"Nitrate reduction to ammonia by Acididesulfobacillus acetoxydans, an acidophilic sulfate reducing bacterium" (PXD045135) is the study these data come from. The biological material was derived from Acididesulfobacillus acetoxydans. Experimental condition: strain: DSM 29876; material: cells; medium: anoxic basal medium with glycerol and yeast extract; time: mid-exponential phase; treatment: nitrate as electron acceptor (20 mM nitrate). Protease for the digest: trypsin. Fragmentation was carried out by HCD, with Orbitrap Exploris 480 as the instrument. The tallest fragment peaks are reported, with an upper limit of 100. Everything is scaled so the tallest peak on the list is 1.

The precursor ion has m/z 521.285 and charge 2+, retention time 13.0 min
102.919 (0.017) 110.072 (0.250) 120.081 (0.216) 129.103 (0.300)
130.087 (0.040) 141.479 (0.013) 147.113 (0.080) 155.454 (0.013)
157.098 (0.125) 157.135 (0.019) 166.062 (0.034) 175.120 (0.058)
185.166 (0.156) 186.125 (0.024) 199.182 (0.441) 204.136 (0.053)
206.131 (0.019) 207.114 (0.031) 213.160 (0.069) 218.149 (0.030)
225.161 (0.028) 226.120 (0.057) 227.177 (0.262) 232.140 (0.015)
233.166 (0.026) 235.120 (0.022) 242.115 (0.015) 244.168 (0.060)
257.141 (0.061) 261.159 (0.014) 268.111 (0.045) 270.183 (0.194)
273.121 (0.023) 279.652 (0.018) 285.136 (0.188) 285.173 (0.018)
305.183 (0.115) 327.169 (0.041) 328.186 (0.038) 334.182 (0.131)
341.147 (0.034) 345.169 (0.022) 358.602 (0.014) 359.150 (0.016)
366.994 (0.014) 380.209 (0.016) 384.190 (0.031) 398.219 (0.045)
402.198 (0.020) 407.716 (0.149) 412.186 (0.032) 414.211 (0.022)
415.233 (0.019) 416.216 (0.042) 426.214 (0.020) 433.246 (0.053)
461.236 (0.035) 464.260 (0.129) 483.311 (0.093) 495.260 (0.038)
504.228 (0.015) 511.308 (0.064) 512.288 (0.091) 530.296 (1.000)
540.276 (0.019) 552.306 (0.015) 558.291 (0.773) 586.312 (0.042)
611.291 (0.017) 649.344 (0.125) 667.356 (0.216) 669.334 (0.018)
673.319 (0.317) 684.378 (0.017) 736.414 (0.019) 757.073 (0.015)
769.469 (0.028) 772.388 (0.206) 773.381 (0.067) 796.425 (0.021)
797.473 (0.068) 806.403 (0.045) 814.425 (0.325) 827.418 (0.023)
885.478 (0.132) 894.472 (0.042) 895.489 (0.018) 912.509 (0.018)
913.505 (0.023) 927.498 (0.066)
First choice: GVLVDPGGEAK - 99%
Mods: none
Molecular formula: C45H76N12O16
Intensity explained: 30%
Backbone bonds with an ion: 7 of 10
Order not fixed by the main ion series: G1-V2, G7-E9
Peak annotations: a2 at 129.103, y1-NH3 at 130.087, y1 at 147.113, b2 at 157.098, y2 at 218.149, b3 at 270.183, y6²⁺ at 279.652, internal LVD at 328.186, internal PGGE at 341.147, internal PGGEA at 412.186, y5 at 461.236, y6-H2O at 540.276, y6 at 558.291, y7 at 673.319, y8 at 772.388, b9-H2O at 806.403, y9 at 885.478
Probably mixed in: LLFHPQTGK/2 at m/z 520.80, with y2 at 204.136, b2 at 227.177, y3 at 305.183, y4 at 433.246, b4 at 511.308, y5 at 530.296, y6 at 667.356, b6 at 736.414, y7 at 814.425